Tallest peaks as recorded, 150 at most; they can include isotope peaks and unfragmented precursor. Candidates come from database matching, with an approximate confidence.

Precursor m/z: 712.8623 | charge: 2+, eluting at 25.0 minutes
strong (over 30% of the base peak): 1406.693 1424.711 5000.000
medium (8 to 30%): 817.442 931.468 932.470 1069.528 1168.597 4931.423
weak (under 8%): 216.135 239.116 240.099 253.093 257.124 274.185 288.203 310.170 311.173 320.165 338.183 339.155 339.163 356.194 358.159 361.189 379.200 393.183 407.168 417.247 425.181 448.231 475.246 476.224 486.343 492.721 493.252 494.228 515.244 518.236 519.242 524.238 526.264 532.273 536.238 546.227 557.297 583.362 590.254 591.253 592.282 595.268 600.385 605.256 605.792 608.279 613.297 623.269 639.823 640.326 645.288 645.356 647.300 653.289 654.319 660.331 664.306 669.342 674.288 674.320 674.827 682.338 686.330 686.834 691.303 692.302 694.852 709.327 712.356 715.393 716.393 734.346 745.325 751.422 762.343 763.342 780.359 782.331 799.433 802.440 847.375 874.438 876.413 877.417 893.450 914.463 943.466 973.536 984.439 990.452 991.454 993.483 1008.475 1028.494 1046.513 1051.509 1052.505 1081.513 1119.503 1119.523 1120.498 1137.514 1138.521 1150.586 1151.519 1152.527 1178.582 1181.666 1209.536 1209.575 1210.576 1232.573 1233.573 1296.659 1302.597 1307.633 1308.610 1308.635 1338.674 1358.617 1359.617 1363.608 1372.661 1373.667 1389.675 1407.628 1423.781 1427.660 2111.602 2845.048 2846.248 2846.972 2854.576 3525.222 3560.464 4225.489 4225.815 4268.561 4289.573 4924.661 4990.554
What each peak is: 274.185 [y_2 +VR], 486.343 [y_4 +LV], 600.385 [y_5 +N], 802.440 [y_7 +SD], 931.468 [y_8 +E], 1046.513 [y_9 +D], 1209.575 [y_10 +Y], 669.342 [y_11^2+ +K], 216.135 [b_2 +SK], 379.200 [b_3 +Y], 494.228 [b_4 +D], 623.269 [b_5 +E], 1151.519 [b_10], 583.362 [y_5-NH3], 914.463 [y_8-NH3], 1028.494 [y_9-H2O], 515.244 [y_9-NH3^2+], 660.331 [y_11-H2O^2+], 361.189 [b_3-H2O], 476.224 [b_4-H2O], 605.256 [b_5-H2O], 1232.573 [b_11-H2O], 595.268 [a_5], 1424.711 [prec], 932.470 [y_8 isotope], 1152.527 [b_10 isotope], 1210.576 [y_10 isotope], 1233.573 [b_11-H2O isotope]
Plausible peptides: {"SKYDESDNLVVR": "strong, 90%"}
Calculated mass: 1423.6943 Da; Matched intensity: 30%; Bond coverage: 8 of 11; Neutral mass: 1423.710 Da; Residues whose order the peaks leave open: S6-D7, L9-V10, V11-R12

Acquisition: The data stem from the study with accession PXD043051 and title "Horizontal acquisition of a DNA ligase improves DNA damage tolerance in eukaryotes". Taxon: Adineta vaga. Sample conditions: material: whole animal soluble protein extract. The protease used was trypsin. The peptides were measured on timsTOF Pro.